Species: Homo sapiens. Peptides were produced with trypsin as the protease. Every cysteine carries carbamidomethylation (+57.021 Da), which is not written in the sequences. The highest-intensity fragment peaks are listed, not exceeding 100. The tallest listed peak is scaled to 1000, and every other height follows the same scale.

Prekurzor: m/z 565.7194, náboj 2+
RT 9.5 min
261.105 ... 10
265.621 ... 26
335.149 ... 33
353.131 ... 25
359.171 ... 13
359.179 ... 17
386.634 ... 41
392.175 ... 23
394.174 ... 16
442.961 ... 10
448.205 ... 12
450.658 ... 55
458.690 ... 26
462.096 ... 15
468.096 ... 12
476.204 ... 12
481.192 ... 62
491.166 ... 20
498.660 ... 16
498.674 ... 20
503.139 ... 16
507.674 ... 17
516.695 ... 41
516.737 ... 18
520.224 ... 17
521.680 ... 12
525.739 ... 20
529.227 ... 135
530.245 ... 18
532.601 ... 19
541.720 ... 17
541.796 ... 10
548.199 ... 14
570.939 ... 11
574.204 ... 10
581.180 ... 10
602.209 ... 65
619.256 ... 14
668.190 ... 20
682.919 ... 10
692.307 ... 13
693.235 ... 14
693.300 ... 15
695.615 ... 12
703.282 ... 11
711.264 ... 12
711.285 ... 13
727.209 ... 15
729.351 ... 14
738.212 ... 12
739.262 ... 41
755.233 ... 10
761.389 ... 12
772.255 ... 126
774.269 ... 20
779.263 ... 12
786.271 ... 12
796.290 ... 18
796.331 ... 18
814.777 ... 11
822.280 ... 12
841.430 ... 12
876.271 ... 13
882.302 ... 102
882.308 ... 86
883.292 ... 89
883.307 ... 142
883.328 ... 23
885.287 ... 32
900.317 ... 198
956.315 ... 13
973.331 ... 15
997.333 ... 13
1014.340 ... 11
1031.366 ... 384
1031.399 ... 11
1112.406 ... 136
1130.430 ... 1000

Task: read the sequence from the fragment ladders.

A neutral mass of 1129.424 Da follows from the precursor at m/z 565.7194 with charge 2+.

y-ion ladder, read starting at the C-terminus, from H2O plus a proton (19.018):
y2 335.149: +316.131 = perhaps C(+57.02) + R (order unknown)
y3 392.175: +57.026 = G
y4 529.227: +137.052 = H
y5 772.255: +243.028 = Y(+79.97)
y6 900.317: +128.062 = Q
y7 1031.366: +131.049 = M
How far from the last y ion to MH+? 99.07 = V

From a start of one proton (1.007), the b ions read from the N-terminal end:
b ion 359.171: +358.164 = a gap (residues unknown)
b ion 602.209: +243.038 = Y(+79.97)
b ion 739.262: +137.053 = H
b ion 796.290: +57.028 = G
b ion 956.315: +160.025 = C(+57.02)
Delta mass, final b ion to full peptide (MH+ minus water): 156.11 = R

The sequence assigned to this spectrum is VMQY(+79.97)HGCR, and its computed mass is 1129.420 Da.

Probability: 0.99
Identified fragments:
335.149 y2
392.175 y3
529.227 y4
772.255 y5
386.634 y5(2+)
900.317 y6
450.658 y6(2+)
1031.366 y7
359.171 b3
602.209 b4
739.262 b5
796.290 b6
956.315 b7
755.233 y5-NH3
883.292 y6-NH3
1014.340 y7-NH3
507.674 y7-NH3(2+)
779.263 b6-NH3
711.264 a5
516.737 prec-H3PO4(2+)
1130.430 prec
503.139 int. MQY(+79.97)